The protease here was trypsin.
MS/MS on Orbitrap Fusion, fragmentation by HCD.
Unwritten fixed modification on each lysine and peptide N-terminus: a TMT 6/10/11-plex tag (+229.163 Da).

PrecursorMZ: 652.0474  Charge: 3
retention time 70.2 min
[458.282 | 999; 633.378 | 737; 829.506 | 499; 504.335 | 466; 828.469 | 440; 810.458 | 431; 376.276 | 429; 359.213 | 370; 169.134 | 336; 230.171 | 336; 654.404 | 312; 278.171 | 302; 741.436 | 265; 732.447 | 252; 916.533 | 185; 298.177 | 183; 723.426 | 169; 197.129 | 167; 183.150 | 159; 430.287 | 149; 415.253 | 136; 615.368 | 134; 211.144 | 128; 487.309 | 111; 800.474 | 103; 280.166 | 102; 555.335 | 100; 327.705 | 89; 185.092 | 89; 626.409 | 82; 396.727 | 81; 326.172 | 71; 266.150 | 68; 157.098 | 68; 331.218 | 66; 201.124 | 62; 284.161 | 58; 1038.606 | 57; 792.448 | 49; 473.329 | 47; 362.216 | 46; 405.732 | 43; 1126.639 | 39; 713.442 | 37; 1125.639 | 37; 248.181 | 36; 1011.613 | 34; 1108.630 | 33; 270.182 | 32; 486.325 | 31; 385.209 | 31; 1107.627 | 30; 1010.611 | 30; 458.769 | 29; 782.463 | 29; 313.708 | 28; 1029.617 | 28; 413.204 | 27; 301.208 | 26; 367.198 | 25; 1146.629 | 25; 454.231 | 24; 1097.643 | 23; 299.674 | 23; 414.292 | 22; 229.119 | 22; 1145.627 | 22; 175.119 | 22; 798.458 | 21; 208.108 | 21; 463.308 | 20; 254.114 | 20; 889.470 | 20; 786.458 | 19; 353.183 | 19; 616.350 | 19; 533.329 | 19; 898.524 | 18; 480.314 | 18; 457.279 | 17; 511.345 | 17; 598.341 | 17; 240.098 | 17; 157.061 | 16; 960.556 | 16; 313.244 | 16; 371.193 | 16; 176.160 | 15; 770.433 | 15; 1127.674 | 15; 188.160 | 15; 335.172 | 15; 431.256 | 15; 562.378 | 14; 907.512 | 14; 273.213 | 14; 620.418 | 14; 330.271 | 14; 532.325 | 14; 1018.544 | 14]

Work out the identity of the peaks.
y_1 = 376.276 | y_2 = 504.335 | y_3 = 633.378 | y_4 = 732.447 | y_5 = 829.506 | y_5^2 = 415.253 | y_6 = 916.533 | y_6^2 = 458.769 | y_7 = 1029.617 | b_1 = 359.213 | b_2 = 458.282 | b_3 = 555.335 | b_4 = 654.404 | b_5 = 741.436 | b_6 = 828.469 | b_8 = 1038.606 | b_9 = 1125.639 | y_2-H2O = 486.325 | y_2-NH3 = 487.309 | y_3-H2O = 615.368 | y_3-NH3 = 616.350 | y_6-H2O = 898.524 | y_7-H2O = 1011.613 | b_5-H2O = 723.426 | b_6-H2O = 810.458 | b_7-H2O = 907.512 | b_9-H2O = 1107.627 | a_1 = 331.218 | a_2 = 430.287 | a_4 = 626.409 | a_5 = 713.442 | a_6 = 800.474 | a_8 = 1010.611 | a_9 = 1097.643 | int(SP-CO) = 157.098 | int(VP-CO) = 169.134 | int(PL-CO) = 183.150 | int(SP) = 185.092 | int(VP) = 197.129 | int(LS) = 201.124 | int(PL) = 211.144 | int(VE) = 229.119 | int(PVS-H2O) = 266.150 | int(SPL-H2O) = 280.166 | int(PVS) = 284.161 | int(SPL) = 298.177 | int(PVE) = 326.172 | int(PVSS) = 371.193 | int(SSPL) = 385.209 | int(SPVE) = 413.204 | int(PVEQ) = 454.231 | cleaved tag = 230.171 | b_9-H2O 13C = 1108.630 | b_9 13C = 1126.639

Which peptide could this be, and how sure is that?
#1 EVPVSSPLSPVEQK	99%